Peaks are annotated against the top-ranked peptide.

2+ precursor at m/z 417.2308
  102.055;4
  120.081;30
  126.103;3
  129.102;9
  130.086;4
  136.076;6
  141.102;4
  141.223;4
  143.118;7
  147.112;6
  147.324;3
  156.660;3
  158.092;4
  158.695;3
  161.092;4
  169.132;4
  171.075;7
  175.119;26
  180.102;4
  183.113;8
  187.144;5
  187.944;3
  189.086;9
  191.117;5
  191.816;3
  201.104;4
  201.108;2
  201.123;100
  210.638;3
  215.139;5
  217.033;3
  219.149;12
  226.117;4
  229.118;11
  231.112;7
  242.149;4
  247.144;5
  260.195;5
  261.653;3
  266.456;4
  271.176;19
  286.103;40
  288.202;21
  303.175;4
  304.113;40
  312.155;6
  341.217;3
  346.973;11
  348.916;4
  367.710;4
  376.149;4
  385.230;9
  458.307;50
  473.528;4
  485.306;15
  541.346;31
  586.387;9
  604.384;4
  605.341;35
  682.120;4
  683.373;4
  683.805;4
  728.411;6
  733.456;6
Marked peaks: 175.119 (y1), 288.202 (y2), 458.307 (y4), 605.341 (y5), 303.175 (y5^2), 229.118 (b2), 376.149 (b3), 158.092 (y1-NH3), 271.176 (y2-NH3), 541.346 (y5-CH4SO), 312.155 (b3-CH4SO), 201.123 (a2), 385.230 (precursor-CH4SO^2)
Candidate peptides: {"DLM(ox)GLLR": "85%"}
Formula: C35H64N10O11S; Precursor mass error: -0.8 ppm; Bond coverage: 4 of 6; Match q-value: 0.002; Order taken from the database: D1-L2, G4-L5

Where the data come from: Source species: Marchantia polymorpha. Recorded for this sample: run type: fraction series; material: thallus with rhizoids; pooled conditions: Tak-1, Tak-2, Mpfer-1, Mpmri-1; extract: strong cation exchange fractionation; fraction: SCX fraction 6. Proteolysis was carried out with trypsin. Tandem mass spectra were obtained on Q Exactive Plus by means of HCD fragmentation.